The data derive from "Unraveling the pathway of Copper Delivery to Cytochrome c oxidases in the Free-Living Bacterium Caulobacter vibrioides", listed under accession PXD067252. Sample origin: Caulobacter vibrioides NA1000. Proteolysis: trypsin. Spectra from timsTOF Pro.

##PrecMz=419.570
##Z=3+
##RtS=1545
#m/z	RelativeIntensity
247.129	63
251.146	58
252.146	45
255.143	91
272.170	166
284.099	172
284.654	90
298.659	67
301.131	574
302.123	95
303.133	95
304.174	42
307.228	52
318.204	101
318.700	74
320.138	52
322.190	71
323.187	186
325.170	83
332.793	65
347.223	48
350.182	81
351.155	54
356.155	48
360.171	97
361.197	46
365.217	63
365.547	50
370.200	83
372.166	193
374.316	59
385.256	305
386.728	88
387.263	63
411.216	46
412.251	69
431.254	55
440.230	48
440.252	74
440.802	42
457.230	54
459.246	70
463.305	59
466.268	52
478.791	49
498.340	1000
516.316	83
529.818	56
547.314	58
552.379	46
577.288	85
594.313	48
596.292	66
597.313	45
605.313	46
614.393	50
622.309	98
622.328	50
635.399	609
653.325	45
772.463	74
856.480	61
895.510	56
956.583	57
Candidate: YHALHHLLPR
Probability correct: 0.99
Other possibilities: none
Calculated monoisotopic mass: 1255.6938 Da; Intensity explained: 55%; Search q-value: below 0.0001; Measured neutral mass: 1255.688 Da; Order not shown by the fragments: P9-R10
Matched peaks: 272.170 -> y(2) | 385.256 -> y(3) | 498.340 -> y(4) | 635.399 -> y(5) | 318.204 -> y(5)^2 | 772.463 -> y(6) | 386.728 -> y(6)^2 | 956.583 -> y(8) | 478.791 -> y(8)^2 | 547.314 -> y(9)^2 | 365.217 -> y(9)^3 | 301.131 -> b(2) | 372.166 -> b(3) | 622.309 -> b(5) | 255.143 -> y(2)-NH3 | 594.313 -> a(5) | 322.190 -> HAL internal | 459.246 -> HALH internal